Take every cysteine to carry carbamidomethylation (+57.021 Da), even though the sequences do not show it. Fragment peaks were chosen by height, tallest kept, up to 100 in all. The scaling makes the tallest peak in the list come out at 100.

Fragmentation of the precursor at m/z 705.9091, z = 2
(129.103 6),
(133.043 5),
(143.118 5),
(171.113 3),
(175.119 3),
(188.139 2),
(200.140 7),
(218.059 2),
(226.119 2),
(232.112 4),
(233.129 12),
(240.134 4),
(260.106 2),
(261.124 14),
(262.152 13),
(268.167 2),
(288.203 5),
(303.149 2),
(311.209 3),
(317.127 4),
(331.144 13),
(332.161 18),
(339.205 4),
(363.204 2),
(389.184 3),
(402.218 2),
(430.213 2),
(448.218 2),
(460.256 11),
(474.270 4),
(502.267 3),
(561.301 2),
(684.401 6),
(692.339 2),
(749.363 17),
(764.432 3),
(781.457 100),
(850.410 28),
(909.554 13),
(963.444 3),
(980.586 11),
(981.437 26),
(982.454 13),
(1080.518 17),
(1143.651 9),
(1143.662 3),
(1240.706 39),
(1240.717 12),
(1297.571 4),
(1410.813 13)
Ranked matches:
#1 GIPYAKPPLGELR 0.95
Modified residues: none
Molecular formula: C66H107N17O17
Matched intensity: 58%
Cleavages seen: 9 of 12
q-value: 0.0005
Order taken from the database: G1-I2, P8-L9, G10-E11
Peaks accounted for: 175.119: y1+, 288.203: y2+, 474.270: y4+, 684.401: y6+, 781.457: y7+, 909.554: y8+, 980.586: y9+, 1143.651: y10+, 1240.706: y11+, 171.113: b2+, 268.167: b3+, 502.267: b5+, 764.432: y7-NH3+, 143.118: a2+, 1410.813: precursor+, 200.140: internal-AK, 233.129: internal-PY-CO, 261.124: internal-PY, 332.161: internal-PYA, 363.204: internal-YAK, 460.256: internal-PYAK

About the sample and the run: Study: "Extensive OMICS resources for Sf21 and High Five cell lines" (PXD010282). The study covers Spodoptera frugiperda and Trichoplusia ni. Conditions of this sample: strain: High Five; material: cells; extract: tryptic peptides, high pH reversed-phase prefractionated; method: MaxQuant Andromeda peak list, HCD FTMS. The digestion used trypsin. Fragment peaks have been charge-reduced to 1+ wherever their charge could be determined.